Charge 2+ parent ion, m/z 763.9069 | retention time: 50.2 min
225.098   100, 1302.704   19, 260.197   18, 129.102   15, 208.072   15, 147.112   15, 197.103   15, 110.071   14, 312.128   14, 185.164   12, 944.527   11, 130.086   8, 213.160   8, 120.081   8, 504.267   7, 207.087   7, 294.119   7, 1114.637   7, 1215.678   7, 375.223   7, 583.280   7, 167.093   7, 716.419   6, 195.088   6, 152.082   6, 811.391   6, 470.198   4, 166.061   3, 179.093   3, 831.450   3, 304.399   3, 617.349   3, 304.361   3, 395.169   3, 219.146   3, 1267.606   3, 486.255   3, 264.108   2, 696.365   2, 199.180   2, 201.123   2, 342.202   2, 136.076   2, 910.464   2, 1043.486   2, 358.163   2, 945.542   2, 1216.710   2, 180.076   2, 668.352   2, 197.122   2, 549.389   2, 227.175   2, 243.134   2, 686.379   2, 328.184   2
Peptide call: SHSTGILDVLEDLK
Confidence in the match: almost certain, 99%
Next best: none
PTMs: none
Precursor error: +0.3 ppm
Matched intensity: 81%
Source protein: ABC transporter domain-containing protein (PCOR1329_LOCUS63068, A0ABN9W167)
Precursor neutral mass: 1525.799 Da
Fragment matches:
110.071,Imm-H
129.102,y1-H2O
130.086,y1-NH3
147.112,y1
185.164,VL-CO internal
197.103,a2
199.180,IL-CO internal
207.087,b2-H2O
213.160,VL internal
225.098,b2
227.175,IL internal
243.134,LE internal
260.197,y2
294.119,b3-H2O
312.128,b3
328.184,LDV internal
342.202,ILD internal
358.163,LED internal
375.223,y3
395.169,b4-H2O
470.198,b5
486.255,y4-H2O
504.267,y4
583.280,b6
617.349,y5
696.365,b7
716.419,y6
811.391,b8
831.450,y7
910.464,b9
944.527,y8
1114.637,y10
1215.678,y11
1267.606,b12
1302.704,y12

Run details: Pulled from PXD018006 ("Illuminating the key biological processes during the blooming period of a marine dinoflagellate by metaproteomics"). Biological source: Prorocentrum donghaiense. Experimental condition: material: cells (field phytoplankton); setting: coastal sea, dinoflagellate bloom area; extract: tryptic peptides, high-pH reversed-phase fraction. Digestion protease: trypsin. For these measurements the instrument was Q Exactive HF and fragmentation was done by HCD.